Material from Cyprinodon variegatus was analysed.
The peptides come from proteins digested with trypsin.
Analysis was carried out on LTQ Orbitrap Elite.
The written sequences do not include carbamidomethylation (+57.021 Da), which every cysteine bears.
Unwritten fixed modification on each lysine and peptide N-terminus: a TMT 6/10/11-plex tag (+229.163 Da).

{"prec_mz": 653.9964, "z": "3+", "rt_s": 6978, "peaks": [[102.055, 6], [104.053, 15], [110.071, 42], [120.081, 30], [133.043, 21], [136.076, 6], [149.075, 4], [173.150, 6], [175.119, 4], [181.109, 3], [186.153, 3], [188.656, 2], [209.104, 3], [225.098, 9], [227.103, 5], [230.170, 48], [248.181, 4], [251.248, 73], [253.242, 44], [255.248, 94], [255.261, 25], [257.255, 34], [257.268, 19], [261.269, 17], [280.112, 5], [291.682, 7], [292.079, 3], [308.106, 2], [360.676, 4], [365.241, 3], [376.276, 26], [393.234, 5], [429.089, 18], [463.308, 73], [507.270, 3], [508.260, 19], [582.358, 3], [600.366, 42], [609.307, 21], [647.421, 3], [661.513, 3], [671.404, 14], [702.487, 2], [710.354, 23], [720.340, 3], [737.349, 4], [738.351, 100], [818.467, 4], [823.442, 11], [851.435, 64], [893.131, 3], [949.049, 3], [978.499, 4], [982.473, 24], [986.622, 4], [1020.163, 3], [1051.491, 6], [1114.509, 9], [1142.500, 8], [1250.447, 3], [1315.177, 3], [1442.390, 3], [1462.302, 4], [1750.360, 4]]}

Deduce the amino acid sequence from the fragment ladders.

The neutral mass of the precursor (m/z 653.9964, 3+) is 1958.967 Da.

y series, read from the C-terminus, starting from water plus a proton (19.018):
y1 376.276: +357.258 = K(+229.16)
y2 463.308: +87.032 = S
y3 600.366: +137.058 = H
y4 671.404: +71.038 = A
y5 818.467: +147.063 = F
y6 978.499: +160.032 = C(+57.02)
From the end of the y ladder to the whole peptide (MH+): 981.48 = a stretch of undetermined residues

b series, read from the N-terminus, beginning at a proton (1.007):
b1 393.234: +392.227 = Y with the terminal +229.16
b2 508.260: +115.026 = D
b3 609.307: +101.047 = T
b4 738.351: +129.044 = E
b5 851.435: +113.084 = L/I
b6 982.473: +131.038 = M
b7 1142.500: +160.027 = C(+57.02)

Assigned peptide YDTELMCFAHSK, theoretical mass 1958.964 Da. The mass differences alone cannot distinguish L from I.

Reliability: near certain
Interpreted peaks:
m/z 102.06: Imm-E
m/z 104.05: Imm-M
m/z 110.07: Imm-H
m/z 120.08: Imm-F
m/z 133.04: Imm-C(cam)
m/z 136.08: Imm-Y
m/z 181.11: internal-AH-CO
m/z 209.10: internal-AH
m/z 225.10: internal-HS
m/z 230.17: cleaved tag
m/z 280.11: internal-CF-CO
m/z 291.68: y(3)-H2O 2+
m/z 292.08: internal-MC
m/z 308.11: internal-CF
m/z 365.24: a(1)
m/z 376.28: y(1)
m/z 393.23: b(1)
m/z 463.31: y(2)
m/z 508.26: b(2)
m/z 582.36: y(3)-H2O
m/z 600.37: y(3)
m/z 609.31: b(3)
m/z 671.40: y(4)
m/z 710.35: a(4)
m/z 720.34: b(4)-H2O
m/z 738.35: b(4)
m/z 818.47: y(5)
m/z 823.44: a(5)
m/z 851.44: b(5)
m/z 978.50: y(6)
m/z 982.47: b(6)
m/z 1114.51: a(7)
m/z 1142.50: b(7)